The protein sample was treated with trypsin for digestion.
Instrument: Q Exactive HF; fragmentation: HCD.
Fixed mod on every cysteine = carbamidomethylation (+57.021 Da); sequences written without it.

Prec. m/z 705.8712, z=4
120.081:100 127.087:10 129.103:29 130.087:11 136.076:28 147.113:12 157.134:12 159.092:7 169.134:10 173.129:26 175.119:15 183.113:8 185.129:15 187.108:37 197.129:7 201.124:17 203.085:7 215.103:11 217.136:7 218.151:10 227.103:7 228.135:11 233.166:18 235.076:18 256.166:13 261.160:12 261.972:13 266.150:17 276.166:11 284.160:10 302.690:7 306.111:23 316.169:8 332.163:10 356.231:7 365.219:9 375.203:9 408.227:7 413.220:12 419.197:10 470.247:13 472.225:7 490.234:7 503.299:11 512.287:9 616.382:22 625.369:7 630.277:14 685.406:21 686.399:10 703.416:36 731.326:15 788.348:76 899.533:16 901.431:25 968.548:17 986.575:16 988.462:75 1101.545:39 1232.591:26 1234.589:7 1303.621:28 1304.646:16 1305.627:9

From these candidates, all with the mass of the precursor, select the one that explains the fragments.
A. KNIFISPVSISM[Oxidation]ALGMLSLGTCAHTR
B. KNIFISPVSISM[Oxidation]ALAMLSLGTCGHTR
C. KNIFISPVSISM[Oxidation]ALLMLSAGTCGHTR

B
Matched b and y ions by option: 10 for A, 18 for B and 14 for C.

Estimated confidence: confident
Explained peaks: 120.081 (F immonium), 157.134 (AL-CO internal), 169.134 (PV-CO internal), 173.129 (IS-CO internal), 175.119 (y1), 183.113 (IS-H2O internal), 185.129 (AL internal), 187.108 (VS internal), 197.129 (PV internal), 201.124 (IS internal), 203.085 (AM internal), 228.135 (NI internal), 233.166 (IF-CO internal), 235.076 (SM[Oxidation] internal), 256.166 (ALA internal), 261.160 (IF internal), 266.150 (SPV-H2O internal), 276.166 (y2), 284.160 (SPV internal), 306.111 (SM[Oxidation]A internal), 316.169 (LAM internal), 332.163 (M[Oxidation]AL internal), 356.231 (b3), 375.203 (NIF internal), 413.220 (y3), 419.197 (ISM[Oxidation]A internal), 470.247 (y4), 503.299 (b4), 616.382 (b5), 630.277 (y5), 685.406 (b6-H2O), 703.416 (b6), 731.326 (y6), 788.348 (y7), 899.533 (b8), 901.431 (y8), 968.548 (b9-H2O), 986.575 (b9), 988.462 (y9), 1101.545 (y10), 1232.591 (y11), 1303.621 (y12)